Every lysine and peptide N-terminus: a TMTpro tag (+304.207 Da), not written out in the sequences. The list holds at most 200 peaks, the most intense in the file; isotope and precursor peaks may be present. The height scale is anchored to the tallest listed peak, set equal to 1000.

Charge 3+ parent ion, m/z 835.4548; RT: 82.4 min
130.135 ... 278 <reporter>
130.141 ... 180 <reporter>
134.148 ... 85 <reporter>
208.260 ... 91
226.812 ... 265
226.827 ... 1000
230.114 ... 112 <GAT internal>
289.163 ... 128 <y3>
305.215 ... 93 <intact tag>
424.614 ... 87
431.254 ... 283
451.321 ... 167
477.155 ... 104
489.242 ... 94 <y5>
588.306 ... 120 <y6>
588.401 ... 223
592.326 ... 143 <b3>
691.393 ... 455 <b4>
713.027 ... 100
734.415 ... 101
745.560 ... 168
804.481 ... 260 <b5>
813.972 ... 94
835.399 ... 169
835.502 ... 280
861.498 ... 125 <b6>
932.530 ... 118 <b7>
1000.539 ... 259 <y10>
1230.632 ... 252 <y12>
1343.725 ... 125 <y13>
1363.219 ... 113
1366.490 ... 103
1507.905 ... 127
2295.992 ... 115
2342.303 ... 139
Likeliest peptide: TGEVIGATQLTEGELIVEAGGR (0.99)
Calculated monoisotopic mass: 2503.3454 Da
Mass error: -1.1 ppm
Backbone bonds with an ion: 11 of 21
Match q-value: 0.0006

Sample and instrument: For digestion, trypsin was used. Spectra from Orbitrap Fusion Lumos.